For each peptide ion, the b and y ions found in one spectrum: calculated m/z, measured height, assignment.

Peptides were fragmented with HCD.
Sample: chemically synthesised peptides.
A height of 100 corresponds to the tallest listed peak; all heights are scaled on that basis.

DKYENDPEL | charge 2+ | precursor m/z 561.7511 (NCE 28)
132.102	62	y1
244.129	15	b2
261.145	5	y2
325.643	1	b5++
358.197	53	y3
383.156	10	b6++
407.193	10	b3
431.682	10	b7++
473.224	11	y4
496.204	3	b8++
536.235	17	b4
587.267	3	y5
650.278	14	b5
765.305	100	b6
862.358	7	b7
879.373	4	y7
991.400	73	b8

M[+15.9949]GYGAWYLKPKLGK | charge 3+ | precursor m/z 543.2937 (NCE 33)
147.113	10	y1
204.134	19	y2
205.064	19	b2
271.687	3	y5++
317.218	18	y3
335.734	5	y6++
368.127	14	b3
392.276	4	y7++
425.149	1	b4
445.313	6	y4
473.808	18	y8++
496.186	2	b5
542.366	100	y5
543.758	7	b9++
566.847	26	y9++
602.366	11	y10++
630.877	69	y11++
670.461	36	y6
682.265	2	b6
712.408	19	y12++
740.919	23	y13++
783.545	30	y7
845.329	1	b7
946.608	20	y8
958.413	1	b8
1132.688	8	y9
1260.746	1	y11

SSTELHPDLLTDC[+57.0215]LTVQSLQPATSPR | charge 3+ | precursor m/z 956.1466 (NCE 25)
175.119	14	y1
272.172	11	y2
359.204	16	y3
460.251	5	y4
542.791	4	y10++
628.341	100	y6
655.305	9	b6
655.317	9	b12++
756.400	38	y7
842.398	14	b15++
867.384	3	b8
869.484	18	y8
891.933	9	b16++
999.478	19	b18++
1084.575	38	y10
1093.552	11	b10
1120.049	12	b20++
1183.643	10	y11
1284.691	8	y12
1298.134	4	b24++
1309.627	4	b12
1582.742	5	b14
1782.858	4	b16